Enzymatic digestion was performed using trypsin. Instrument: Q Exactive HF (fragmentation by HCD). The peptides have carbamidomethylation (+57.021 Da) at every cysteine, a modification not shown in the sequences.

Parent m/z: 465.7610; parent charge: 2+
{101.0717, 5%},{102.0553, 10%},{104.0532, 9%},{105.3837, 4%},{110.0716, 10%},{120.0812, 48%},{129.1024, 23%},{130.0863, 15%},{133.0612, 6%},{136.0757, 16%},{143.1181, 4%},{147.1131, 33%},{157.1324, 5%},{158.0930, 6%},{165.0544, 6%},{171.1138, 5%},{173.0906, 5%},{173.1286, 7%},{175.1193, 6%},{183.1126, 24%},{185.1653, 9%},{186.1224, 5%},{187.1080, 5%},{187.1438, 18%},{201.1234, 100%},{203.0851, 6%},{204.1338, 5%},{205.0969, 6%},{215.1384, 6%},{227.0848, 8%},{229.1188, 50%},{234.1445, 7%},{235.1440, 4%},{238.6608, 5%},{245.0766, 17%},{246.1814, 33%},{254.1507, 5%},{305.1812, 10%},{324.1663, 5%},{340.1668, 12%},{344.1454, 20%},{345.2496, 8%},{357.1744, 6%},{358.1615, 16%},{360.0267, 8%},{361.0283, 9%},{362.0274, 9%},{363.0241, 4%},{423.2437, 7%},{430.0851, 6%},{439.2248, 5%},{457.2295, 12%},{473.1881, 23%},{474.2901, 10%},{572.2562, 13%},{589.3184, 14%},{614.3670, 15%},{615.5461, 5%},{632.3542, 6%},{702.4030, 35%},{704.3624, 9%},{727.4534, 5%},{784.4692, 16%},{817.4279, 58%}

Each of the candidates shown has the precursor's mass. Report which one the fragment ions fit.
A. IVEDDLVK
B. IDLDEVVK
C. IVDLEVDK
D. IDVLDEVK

Answer: B, IDLDEVVK. How many b and y ions does each candidate match? 7 for A, 9 for B, 2 for C and 5 for D.

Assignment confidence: 95%
Fragment matches: 102.0553 immonium E; 129.1024 y1-H2O; 130.0863 y1-NH3; 147.1131 y1; 201.1234 a2; 229.1188 b2; 245.0766 int. DE; 246.1814 y2; 344.1454 int. DLD; 345.2496 y3; 358.1615 int. LDE; 457.2295 b4; 473.1881 int. DLDE; 474.2901 y4; 589.3184 y5; 702.4030 y6; 817.4279 y7